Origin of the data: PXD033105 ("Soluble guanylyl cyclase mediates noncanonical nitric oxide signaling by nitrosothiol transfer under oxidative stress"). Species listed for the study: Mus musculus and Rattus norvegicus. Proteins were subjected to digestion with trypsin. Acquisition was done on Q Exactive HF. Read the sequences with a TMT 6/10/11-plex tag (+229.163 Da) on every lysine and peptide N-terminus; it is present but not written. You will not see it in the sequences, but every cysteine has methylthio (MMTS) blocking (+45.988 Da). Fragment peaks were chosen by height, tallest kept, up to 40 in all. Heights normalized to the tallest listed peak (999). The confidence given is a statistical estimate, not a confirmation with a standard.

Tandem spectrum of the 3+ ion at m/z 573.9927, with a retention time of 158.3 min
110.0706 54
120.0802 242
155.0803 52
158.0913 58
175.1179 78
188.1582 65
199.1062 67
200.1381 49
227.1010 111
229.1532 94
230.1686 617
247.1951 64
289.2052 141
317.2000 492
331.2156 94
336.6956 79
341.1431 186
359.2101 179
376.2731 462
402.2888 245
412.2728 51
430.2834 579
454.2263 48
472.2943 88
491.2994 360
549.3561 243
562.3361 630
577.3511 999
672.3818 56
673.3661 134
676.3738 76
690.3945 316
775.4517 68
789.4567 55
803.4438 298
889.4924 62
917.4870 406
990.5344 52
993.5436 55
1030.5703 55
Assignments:
imm. F	120.0802
internal PE-CO	199.1062
internal PE	227.1010
cleaved tag	230.1686
a1	289.2052
b1	317.2000
y4-H2O++	336.6956
internal PEN	341.1431
y1	376.2731
a2	402.2888
b2-H2O	412.2728
b2	430.2834
internal PENL	454.2263
y2	491.2994
a3	549.3561
y3	562.3361
b3	577.3511
y4-H2O	672.3818
y4-NH3	673.3661
y4	690.3945
a5	775.4517
b5	803.4438
a6	889.4924
b6	917.4870
b7	1030.5703
ID: SLFPENLQADK
Certainty: firm, 99%
Modified residues: only the fixed ones
Formula: C72[13C]8H128N16[15N]2O23
Calculated monoisotopic mass: 1718.9609 Da
Explained intensity: 86%
Cleavages seen: 9 of 10
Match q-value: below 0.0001
Stretches of unproven order: P4-E5